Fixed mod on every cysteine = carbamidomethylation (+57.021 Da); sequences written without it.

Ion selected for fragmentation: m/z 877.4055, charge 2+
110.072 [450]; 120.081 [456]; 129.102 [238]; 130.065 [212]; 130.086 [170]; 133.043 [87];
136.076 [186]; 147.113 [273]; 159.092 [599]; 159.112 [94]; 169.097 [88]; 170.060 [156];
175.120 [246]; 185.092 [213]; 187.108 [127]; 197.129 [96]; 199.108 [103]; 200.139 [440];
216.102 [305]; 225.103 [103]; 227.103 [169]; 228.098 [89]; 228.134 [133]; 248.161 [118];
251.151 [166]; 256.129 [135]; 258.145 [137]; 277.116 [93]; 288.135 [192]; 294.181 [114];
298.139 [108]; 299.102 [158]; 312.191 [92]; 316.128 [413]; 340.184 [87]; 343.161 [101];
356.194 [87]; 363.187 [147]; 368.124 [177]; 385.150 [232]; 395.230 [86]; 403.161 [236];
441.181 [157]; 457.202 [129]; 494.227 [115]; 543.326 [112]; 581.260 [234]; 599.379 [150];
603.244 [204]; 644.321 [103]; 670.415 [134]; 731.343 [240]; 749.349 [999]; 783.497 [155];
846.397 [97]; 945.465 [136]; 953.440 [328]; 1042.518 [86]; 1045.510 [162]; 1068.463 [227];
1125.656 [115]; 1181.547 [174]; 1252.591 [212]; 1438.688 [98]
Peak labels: 147.113 = y(1) +K; 363.187 = y(3) +TD; 494.227 = y(4) +M; 581.260 = y(5) +S; 749.349 = y(7) +PA; 953.440 = y(9) +GF; 1068.463 = y(10) +D; 1181.547 = y(11) +L; 1252.591 = y(12) +A; 1438.688 = y(14) +SV; 316.128 = b(2) +WE; 403.161 = b(3) +S; 129.102 = y(1)-H2O; 130.086 = y(1)-NH3; 731.343 = y(7)-H2O; 385.150 = b(3)-H2O; 288.135 = a(2); 159.112 = int. SV-CO; 169.097 = int. PA; 187.108 = int. SV; 256.129 = int. PAS; 258.145 = int. SVA; 603.244 = int. PASMTD; 120.081 = immonium F; 159.092 = immonium W
Potential peptides:
1. WESVALDGFPASMTDK | 0.99
Modified residues: none
Molecular formula: C78H116N18O26S
Precursor mass error: -3.7 ppm
Matched intensity: 52%
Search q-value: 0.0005
Stretches of unproven order: W1-E2, G8-F9, P10-A11, T14-D15

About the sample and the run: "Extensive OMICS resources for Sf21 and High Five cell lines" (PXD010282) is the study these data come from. Organisms in this study: Spodoptera frugiperda and Trichoplusia ni. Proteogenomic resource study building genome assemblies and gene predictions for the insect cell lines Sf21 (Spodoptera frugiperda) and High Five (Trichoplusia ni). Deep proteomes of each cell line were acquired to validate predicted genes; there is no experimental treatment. Recorded for this sample: strain: Sf21; material: cells; extract: tryptic peptides, high pH reversed-phase prefractionated; method: MaxQuant Andromeda peak list, HCD FTMS. Digestion was done with trypsin. Fragment m/z values are singly charged equivalents where a charge could be assigned, and as recorded otherwise.